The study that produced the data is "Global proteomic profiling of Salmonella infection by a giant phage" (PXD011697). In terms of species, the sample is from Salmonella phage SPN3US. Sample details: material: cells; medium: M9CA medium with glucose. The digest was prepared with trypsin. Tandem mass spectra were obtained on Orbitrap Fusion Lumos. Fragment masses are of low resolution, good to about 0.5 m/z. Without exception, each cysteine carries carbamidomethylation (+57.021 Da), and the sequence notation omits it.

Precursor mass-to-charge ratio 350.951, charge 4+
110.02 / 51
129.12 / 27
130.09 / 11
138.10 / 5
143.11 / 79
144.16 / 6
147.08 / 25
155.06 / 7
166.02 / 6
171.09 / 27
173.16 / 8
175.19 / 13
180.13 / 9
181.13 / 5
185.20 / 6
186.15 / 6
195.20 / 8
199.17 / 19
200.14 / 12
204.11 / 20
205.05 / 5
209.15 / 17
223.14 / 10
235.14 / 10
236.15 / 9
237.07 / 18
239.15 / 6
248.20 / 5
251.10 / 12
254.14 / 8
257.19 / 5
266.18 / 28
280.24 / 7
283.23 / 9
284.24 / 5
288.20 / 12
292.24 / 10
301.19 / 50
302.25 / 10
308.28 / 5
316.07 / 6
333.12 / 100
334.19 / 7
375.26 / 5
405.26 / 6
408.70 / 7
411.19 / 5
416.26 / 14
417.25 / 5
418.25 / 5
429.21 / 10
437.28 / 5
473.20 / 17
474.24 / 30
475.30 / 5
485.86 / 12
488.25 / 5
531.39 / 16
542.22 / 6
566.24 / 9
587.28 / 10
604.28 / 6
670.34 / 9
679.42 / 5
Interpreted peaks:
a2: 143.11
imm H: 110.02
y3: 301.19
b3-H2O: 266.18
y1-H2O: 129.12
b2: 171.09
y1: 147.08
y2: 204.11
y9^2: 485.86
y4: 429.21
y5: 566.24
y7^2: 408.70
y2-H2O: 186.15
y8^2: 437.28
y6: 679.42
b8^2: 418.25
Candidate: IGIM(ox)PGHIHKPGK (99%)
PTMs: oxidation on M4
Molecular formula: C63H105N19O15S
Theoretical neutral mass: 1399.7758 Da
Share of listed intensity explained: 41%
Bonds covered: 10 of 12
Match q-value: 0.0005
Residues whose order the peaks leave open: I1-G2, I3-M4